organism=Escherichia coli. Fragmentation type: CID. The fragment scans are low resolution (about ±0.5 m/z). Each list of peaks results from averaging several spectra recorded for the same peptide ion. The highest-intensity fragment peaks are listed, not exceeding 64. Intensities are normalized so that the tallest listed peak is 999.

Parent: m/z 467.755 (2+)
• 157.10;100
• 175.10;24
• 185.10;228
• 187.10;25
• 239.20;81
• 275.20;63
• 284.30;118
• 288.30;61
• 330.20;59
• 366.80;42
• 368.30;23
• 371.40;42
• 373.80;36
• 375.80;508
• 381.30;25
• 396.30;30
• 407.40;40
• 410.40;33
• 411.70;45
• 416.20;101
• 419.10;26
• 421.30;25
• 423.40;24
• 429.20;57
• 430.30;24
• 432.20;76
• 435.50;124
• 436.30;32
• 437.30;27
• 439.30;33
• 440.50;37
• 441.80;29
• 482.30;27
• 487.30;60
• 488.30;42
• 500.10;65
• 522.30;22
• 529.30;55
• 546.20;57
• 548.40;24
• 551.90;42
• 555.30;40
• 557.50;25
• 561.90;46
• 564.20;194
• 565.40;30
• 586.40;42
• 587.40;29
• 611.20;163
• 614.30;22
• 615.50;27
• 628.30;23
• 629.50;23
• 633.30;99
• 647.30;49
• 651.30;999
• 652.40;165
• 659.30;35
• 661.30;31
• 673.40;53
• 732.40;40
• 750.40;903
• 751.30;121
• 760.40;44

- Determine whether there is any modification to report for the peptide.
  Yes. What should be reported: oxidation on M6.

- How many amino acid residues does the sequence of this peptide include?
  Number of residues: 8.

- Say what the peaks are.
  y1 +R (175.10), y2 +L (288.30), y3 +M(ox) (435.50), y4 +E (564.20), y5 +S (651.30), y6 +V (750.40), y6^2 (375.80), b2 +AL (185.10), b3 +V (284.30), b6 +SEM(ox) (647.30), b7 +L (760.40), y5-H2O (633.30), b5-H2O (482.30), a2 or y1-H2O (157.10), y5 M+1 (652.40), y6 M+1 (751.30)

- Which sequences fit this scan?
  ALVSEM(ox)LR - 0.99

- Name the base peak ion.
  The peak at m/z 651.30 is assigned to y5, which represents the last 5 residues (SEMLR), charge 1+.

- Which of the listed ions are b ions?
  b2, b3, b6 and b7.

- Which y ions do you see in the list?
  y1, y2, y3, y4, y5 and y6.